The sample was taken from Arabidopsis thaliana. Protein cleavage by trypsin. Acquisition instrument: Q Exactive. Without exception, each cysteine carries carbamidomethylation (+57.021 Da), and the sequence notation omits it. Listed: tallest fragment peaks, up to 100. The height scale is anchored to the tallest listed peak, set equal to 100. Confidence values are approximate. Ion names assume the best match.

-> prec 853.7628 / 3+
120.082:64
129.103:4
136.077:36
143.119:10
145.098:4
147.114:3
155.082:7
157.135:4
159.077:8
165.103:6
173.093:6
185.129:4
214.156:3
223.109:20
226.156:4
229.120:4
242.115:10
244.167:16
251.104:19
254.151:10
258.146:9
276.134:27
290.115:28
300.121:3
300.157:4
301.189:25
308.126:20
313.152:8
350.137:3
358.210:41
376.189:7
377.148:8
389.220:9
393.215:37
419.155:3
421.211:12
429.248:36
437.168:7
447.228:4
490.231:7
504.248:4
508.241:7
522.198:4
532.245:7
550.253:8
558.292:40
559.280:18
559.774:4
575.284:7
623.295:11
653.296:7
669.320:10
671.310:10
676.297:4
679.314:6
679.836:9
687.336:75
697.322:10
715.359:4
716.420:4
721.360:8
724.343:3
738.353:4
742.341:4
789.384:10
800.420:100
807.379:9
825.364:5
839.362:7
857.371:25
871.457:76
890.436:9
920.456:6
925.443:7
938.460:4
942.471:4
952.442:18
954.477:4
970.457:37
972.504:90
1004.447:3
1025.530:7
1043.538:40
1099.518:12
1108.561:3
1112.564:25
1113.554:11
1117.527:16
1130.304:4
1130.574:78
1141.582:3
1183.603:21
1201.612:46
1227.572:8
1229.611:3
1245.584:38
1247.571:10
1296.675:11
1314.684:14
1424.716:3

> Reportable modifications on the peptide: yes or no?
Negative.

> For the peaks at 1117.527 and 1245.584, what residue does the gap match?
The spacing of 128.057 matches glutamine (Q), whose residue mass is 128.059.

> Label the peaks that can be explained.
| m/z | ion |
|---|---|
| 147.11 | y(1) |
| 244.17 | y(2) |
| 301.19 | y(3) |
| 358.21 | y(4) |
| 429.25 | y(5) |
| 558.29 | y(6) |
| 687.34 | y(7) |
| 800.42 | y(8) |
| 871.46 | y(9) |
| 972.50 | y(10) |
| 1043.54 | y(11) |
| 1130.57 | y(12) |
| 1201.61 | y(13) |
| 251.10 | b(2) |
| 308.13 | b(3) |
| 421.21 | b(4) |
| 508.24 | b(5) |
| 671.31 | b(6) |
| 742.34 | b(7) |
| 857.37 | b(8) |
| 970.46 | b(9) |
| 1117.53 | b(10) |
| 1245.58 | b(11) |
| 129.10 | y(1)-H2O |
| 226.16 | y(2)-H2O |
| 669.32 | y(7)-H2O |
| 1025.53 | y(11)-H2O |
| 1112.56 | y(12)-H2O |
| 1113.55 | y(12)-NH3 |
| 1183.60 | y(13)-H2O |
| 1296.68 | y(14)-H2O |
| 290.12 | b(3)-H2O |
| 490.23 | b(5)-H2O |
| 653.30 | b(6)-H2O |
| 839.36 | b(8)-H2O |
| 952.44 | b(9)-H2O |
| 1099.52 | b(10)-H2O |
| 1227.57 | b(11)-H2O |
| 223.11 | a(2) |
| 393.22 | a(4) |
| 145.10 | int AT-CO |
| 155.08 | int GP |
| 157.14 | int LA-CO |
| 159.08 | int AS |
| 173.09 | int AT |
| 185.13 | int LA |
| 229.12 | int DL |
| 258.15 | int SGI |
| 276.13 | int FQ |
| 300.16 | int ADL |
| 350.14 | int YAD |
| 376.19 | int DLF |
| 389.22 | int LFQ |
| 437.17 | int SYAD |
| 447.23 | int ADLF |
| 504.25 | int DLFQ |
| 120.08 | Imm-F |
| 136.08 | Imm-Y |

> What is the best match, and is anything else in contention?
1) YSGISYADLFQLASATAIEEAGGPK, probability 0.99

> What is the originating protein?
L-ascorbate peroxidase S, chloroplastic/mitochondrial (APXS, Q42592), residues 183 to 207 (other genes whose proteins hold it: 5).

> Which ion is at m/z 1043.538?
The peak at m/z 1043.538 is y(11): the last 11 residues (ATAIEEAGGPK), charge 1+.